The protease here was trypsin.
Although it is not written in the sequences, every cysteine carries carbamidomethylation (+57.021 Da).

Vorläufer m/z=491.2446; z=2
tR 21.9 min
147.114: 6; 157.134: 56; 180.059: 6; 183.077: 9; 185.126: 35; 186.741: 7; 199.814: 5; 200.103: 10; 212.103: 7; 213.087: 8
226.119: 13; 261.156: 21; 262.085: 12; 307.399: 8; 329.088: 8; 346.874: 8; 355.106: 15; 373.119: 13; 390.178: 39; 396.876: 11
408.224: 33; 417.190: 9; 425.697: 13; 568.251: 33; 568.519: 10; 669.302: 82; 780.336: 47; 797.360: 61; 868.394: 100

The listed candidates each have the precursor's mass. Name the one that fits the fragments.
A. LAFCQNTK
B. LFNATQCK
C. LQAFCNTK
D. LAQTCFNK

Choice D, LAQTCFNK. Matched b and y fragment ions: 4 for A, 3 for B, 3 for C and 8 for D.

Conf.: almost certain, 99%
Ions assigned:
147.114: y1
157.134: a2
185.126: b2
200.103: int AQ
261.156: y2
262.085: int TC
390.178: y6-18(2+)
408.224: y3
425.697: y7-18(2+)
568.251: y4
669.302: y5
780.336: y6-17
797.360: y6
868.394: y7